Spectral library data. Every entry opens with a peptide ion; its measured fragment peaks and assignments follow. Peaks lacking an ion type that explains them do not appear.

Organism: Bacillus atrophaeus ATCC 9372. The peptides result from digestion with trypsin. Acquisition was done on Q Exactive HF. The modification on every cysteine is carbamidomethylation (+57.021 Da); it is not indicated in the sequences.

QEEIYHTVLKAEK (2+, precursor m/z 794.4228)
129.102(30) (y1-18)
147.112(11) (y1)
258.109(18) (b2)
276.156(12) (y2)
347.191(25) (y3)
387.151(18) (b3)
687.433(15) (y6)
785.417(68) (prec-18^2)
785.913(100) (prec-17^2)
788.482(21) (y7)
925.544(26) (y8)
1088.609(18) (y9)
1096.532(14) (b9-17)
Confidence in the match: high